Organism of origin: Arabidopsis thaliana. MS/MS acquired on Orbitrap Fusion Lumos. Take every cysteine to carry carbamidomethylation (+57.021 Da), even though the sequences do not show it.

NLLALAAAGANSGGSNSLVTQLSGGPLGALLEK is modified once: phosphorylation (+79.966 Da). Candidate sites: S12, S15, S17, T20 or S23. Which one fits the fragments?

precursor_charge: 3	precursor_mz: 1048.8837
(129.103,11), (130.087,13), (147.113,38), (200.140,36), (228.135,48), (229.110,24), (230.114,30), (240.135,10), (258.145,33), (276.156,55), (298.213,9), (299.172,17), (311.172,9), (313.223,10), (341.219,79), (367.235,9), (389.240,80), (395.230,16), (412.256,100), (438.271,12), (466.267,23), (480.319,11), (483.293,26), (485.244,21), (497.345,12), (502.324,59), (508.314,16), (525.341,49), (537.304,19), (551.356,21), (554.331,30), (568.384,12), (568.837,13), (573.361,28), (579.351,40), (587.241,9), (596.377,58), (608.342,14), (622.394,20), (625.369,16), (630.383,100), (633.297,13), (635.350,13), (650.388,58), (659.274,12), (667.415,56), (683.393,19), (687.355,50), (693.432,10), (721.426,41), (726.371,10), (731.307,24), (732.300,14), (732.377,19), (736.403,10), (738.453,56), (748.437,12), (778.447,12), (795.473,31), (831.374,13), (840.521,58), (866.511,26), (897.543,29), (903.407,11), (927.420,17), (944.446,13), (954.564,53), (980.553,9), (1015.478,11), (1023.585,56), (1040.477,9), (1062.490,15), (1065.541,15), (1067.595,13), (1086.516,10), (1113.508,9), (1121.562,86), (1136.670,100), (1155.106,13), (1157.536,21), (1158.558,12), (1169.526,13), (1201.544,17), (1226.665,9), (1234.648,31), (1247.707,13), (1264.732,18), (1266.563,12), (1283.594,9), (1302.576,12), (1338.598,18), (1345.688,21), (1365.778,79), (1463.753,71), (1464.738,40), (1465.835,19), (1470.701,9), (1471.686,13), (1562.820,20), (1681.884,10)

With the modification at S23, the peptide reads NLLALAAAGANSGGSNSLVTQLS(ph)GGPLGALLEK. y11 at 1121.562 and y12 at 1234.648 can be matched with the modification on S23, but not with it on T20. The signal assigned to y11 at 1121.562, y12 at 1234.648 and y14 at 1463.753 is compatible with S23 and not with S17. Putting the modification on S23 matches y11 at 1121.562, y12 at 1234.648 and y14 at 1463.753; putting it on S15 does not.

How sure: near certain, 99%
Fragment ions: 147.113 -> y1 | 276.156 -> y2 | 389.240 -> y3 | 502.324 -> y4 | 573.361 -> y5 | 630.383 -> y6 | 840.521 -> y8 | 897.543 -> y9 | 954.564 -> y10 | 1121.562 -> y11 | 1234.648 -> y12 | 1463.753 -> y14 | 732.377 -> y14^2 | 1562.820 -> y15 | 228.135 -> b2 | 341.219 -> b3 | 412.256 -> b4 | 525.341 -> b5 | 596.377 -> b6 | 667.415 -> b7 | 738.453 -> b8 | 795.473 -> b9 | 866.511 -> b10 | 980.553 -> b11 | 1067.595 -> b12 | 1681.884 -> b19 | 129.103 -> y1-18 | 130.087 -> y1-17 | 258.145 -> y2-18 | 1023.585 -> y11-98 | 1136.670 -> y12-98 | 568.837 -> y12-98^2 | 1264.732 -> y13-98 | 1345.688 -> y13-17 | 1365.778 -> y14-98 | 683.393 -> y14-98^2 | 1155.106 -> y25-98^2 | 395.230 -> b4-17 | 508.314 -> b5-17 | 579.351 -> b6-17 | 650.388 -> b7-17 | 721.426 -> b8-17 | 778.447 -> b9-17 | 200.140 -> a2 | 313.223 -> a3 | 497.345 -> a5 | 568.384 -> a6 | 230.114 -> int(TQ) | 298.213 -> int(LLA) | 1464.738 -> y14 iso1